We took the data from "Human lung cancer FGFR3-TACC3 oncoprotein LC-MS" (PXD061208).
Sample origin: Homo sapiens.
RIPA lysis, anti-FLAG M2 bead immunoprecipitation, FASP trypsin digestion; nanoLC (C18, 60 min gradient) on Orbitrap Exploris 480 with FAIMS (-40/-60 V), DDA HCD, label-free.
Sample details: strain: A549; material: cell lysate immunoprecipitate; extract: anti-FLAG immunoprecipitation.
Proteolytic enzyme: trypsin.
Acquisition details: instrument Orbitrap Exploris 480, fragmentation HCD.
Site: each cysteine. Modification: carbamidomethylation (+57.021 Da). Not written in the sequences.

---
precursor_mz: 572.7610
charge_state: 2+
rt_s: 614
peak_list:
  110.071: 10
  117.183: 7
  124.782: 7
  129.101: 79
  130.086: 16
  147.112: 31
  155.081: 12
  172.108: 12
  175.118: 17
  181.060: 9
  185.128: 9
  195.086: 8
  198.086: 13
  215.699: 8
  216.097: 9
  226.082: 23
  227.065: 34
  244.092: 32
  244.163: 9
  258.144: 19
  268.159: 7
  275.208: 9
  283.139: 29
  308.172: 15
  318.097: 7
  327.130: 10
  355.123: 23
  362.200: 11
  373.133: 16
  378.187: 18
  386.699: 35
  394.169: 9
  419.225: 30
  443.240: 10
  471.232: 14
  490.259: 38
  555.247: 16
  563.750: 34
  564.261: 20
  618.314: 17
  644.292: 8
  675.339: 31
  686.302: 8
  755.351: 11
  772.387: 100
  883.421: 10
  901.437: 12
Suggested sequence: QDEPGQAGSQK, secure
Chemical formula: C45H73N15O20; Calculated monoisotopic mass: 1143.5156 Da; Share of listed intensity explained: 72%; Bond coverage: 8 of 10; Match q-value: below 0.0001; Protein's organism: Homo sapiens; Precursor neutral mass: 1143.507 Da
Annotated peaks: 129.101 [y1-H2O]; 130.086 [y1-NH3]; 147.112 [y1]; 155.081 [internal PG]; 216.097 [a2]; 226.082 [b2-H2O]; 227.065 [b2-NH3]; 244.092 [b2]; 258.144 [y2-NH3]; 283.139 [internal PGQ]; 355.123 [b3-H2O]; 362.200 [y3]; 373.133 [b3]; 378.187 [y8-NH3^2+]; 386.699 [y8^2+]; 419.225 [y4]; 490.259 [y5]; 563.750 [precursor-H2O^2+]; 618.314 [y6]; 675.339 [y7]; 772.387 [y8]; 883.421 [y9-H2O]; 901.437 [y9]